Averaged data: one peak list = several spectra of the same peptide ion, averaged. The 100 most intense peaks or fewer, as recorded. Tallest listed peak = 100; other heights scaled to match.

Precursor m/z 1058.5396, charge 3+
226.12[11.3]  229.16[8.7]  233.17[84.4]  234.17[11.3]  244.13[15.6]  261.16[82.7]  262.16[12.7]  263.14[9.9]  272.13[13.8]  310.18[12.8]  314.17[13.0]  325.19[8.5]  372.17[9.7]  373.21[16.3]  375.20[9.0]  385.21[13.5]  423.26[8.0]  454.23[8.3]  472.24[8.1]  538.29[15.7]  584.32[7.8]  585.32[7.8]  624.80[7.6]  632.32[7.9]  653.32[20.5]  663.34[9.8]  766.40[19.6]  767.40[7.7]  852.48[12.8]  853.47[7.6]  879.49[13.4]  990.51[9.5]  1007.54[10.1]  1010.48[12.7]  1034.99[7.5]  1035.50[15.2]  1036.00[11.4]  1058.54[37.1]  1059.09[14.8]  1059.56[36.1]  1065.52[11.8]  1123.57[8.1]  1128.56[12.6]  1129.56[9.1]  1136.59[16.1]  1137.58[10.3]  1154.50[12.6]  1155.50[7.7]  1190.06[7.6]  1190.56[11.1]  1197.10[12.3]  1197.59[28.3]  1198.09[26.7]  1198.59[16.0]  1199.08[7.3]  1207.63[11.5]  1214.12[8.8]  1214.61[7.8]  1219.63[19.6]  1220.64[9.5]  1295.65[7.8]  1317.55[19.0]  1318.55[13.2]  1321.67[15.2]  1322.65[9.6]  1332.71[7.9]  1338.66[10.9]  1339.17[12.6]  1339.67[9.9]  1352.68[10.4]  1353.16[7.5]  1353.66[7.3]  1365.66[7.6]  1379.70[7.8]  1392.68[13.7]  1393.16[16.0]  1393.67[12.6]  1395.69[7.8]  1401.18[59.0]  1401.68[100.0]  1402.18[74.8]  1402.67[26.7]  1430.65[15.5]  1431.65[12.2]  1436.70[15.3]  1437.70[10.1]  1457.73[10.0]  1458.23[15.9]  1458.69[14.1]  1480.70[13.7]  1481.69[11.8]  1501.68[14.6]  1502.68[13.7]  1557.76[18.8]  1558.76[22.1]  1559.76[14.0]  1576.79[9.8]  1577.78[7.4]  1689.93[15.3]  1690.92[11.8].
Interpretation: IAEALSYGLYIYATEHSLIGYDEIINNK
Confidence: 0.90
Next best: none in contention
Elemental formula: C146H221N33O46
Intensity explained: 17%
Bonds covered: 9 of 27
Annotation: 244.13: y2-NH3 | 261.16: y2 | 262.16: y2 isotope | 314.17: b3 | 375.20: y3 | 385.21: b4 | 584.32: y5-NH3 | 585.32: b6 | 990.51: y17++ | 1058.54: precursor+++ | 1065.52: y9 | 1128.56: y19++ | 1338.66: y23++ | 1339.17: y23++ isotope | 1339.67: y23++ 2nd isotope

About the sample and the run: The sample was taken from Escherichia coli. For these spectra the fragmentation method was HCD.